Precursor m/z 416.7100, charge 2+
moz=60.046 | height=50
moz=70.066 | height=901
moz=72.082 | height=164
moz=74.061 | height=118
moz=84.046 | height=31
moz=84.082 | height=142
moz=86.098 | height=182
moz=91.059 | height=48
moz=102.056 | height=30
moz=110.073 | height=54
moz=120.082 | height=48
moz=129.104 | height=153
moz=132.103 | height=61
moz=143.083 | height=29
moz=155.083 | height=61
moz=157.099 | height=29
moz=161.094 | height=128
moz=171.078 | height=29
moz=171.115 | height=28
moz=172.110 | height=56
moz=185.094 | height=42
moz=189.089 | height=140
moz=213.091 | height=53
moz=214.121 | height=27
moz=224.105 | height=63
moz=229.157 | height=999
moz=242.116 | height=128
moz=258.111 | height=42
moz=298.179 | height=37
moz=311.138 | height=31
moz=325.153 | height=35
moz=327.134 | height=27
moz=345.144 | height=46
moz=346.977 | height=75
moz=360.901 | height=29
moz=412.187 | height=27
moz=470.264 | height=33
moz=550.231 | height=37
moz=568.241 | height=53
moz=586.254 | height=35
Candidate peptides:
1. TSSSPGSPL (low, 50%)
2. TSSSPGSPI (low, 50%)
The I/L forms fit the peaks equally well.
Observed mass: 831.405 Da
Peaks accounted for (top candidate): 132.10 = y1 | 229.16 = y2 | 470.26 = y5 | 189.09 = b2 | 298.18 = y3-H2O | 171.08 = b2-H2O | 258.11 = b3-H2O | 345.14 = b4-H2O | 586.25 = b7-H2O | 74.06 = a1 | 161.09 = a2 | 155.08 = internal PG | 157.10 = internal SP-CO | 185.09 = internal SP | 224.11 = internal SPG-H2O | 242.12 = internal SPG | 60.05 = immonium S | 70.07 = immonium P | 86.10 = immonium L/I

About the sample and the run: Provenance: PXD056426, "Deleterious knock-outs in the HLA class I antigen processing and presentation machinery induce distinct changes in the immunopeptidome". Sampled organism(s): Homo sapiens. Experimental condition: strain: HAP1; material: cultured cells; extract: HLA class I immunopeptides (W6/32 immunoprecipitation). The peptides went into the measurement without being digested by a protease. Precursors were fragmented using HCD; instrument: Q Exactive HF.